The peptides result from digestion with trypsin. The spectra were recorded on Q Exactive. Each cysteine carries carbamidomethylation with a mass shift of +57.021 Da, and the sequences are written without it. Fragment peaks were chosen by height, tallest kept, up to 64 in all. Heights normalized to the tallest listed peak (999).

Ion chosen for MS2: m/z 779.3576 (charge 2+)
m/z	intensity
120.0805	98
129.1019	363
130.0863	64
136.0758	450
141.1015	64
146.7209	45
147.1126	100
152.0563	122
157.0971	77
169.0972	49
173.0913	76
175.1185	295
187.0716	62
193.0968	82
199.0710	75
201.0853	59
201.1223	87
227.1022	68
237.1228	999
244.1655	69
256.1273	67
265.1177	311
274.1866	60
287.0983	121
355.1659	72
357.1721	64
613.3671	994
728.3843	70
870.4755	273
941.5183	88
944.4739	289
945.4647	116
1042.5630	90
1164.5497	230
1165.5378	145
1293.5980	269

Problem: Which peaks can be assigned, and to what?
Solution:
175.1185 → y1 +R
274.1866 → y2 +V
613.3671 → y5 +PEI
728.3843 → y6 +D
944.4739 → y8 +SE
1164.5497 → y10 +GY
1293.5980 → y11 +E
265.1177 → b2 +TY
237.1228 → a2
187.0716 → internal EG
227.1022 → internal PE
136.0758 → Y immonium

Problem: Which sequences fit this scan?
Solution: TYEGYSEDPEIVR [99%]

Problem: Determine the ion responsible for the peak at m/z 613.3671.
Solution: The peak at m/z 613.3671 is assigned to y5, which represents the last 5 residues (PEIVR), charge 1+.